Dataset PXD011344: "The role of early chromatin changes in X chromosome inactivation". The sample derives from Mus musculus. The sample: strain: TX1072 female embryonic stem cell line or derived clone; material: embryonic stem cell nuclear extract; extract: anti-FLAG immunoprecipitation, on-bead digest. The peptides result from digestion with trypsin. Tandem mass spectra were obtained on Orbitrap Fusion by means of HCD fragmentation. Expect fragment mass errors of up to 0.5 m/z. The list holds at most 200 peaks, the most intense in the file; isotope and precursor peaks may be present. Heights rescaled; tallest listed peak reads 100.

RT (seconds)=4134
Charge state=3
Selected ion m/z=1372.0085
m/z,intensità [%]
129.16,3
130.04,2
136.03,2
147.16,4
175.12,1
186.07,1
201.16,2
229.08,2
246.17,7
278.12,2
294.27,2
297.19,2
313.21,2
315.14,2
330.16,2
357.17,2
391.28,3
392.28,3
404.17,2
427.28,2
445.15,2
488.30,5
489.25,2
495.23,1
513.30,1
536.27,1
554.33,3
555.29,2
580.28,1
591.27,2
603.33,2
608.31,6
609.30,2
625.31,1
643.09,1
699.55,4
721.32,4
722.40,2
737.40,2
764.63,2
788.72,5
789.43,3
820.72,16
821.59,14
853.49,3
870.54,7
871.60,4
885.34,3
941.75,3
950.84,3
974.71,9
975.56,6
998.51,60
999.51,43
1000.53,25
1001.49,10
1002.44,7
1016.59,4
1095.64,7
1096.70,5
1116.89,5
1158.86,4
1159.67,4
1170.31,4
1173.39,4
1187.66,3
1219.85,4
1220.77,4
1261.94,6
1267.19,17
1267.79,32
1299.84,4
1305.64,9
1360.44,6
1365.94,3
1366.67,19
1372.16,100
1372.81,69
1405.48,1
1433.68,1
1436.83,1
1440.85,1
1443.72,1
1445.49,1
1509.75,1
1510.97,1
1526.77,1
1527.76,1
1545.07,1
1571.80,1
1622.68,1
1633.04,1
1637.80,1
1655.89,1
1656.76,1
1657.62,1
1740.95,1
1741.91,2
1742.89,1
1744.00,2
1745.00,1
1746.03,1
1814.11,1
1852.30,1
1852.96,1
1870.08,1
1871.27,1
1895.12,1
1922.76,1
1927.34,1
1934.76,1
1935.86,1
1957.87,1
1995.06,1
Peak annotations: y1 +K (147.16); y2 +V (246.17); y4 +LE (488.30); y5 +D (603.33); y8 +PAV (870.54); y9 +K (998.51); y10 +P (1095.64); y13(2+) +NST (699.55); y14 +E (1526.77); y17(2+) +ILE (941.75); y18 +I (1995.06); y34(3+) (1267.19); b2 +LS (201.16); b3 +N (315.14); b6 +PPV (608.31); b7 +E (737.40); y1-H2O (129.16); y2-NH3 (229.08); y3-H2O (357.17); y8-NH3 (853.49); b3-H2O (297.19); b6-NH3 (591.27); imm(Y) (136.03); y4 isotope (489.25); b6 isotope (609.30); y8 isotope (871.60); y9 isotope (999.51); y10 isotope (1096.70); y14 isotope (1527.76)
ID: LSNPPVENSSYKNDDDEDVIILEENSTPKPAVDLEVK selected as M+1 (fair, 75%); or LSNPPVENSSYKN[+0.9840]DDDEDVIILEENSTPKPAVDLEVK (speculative, 5%)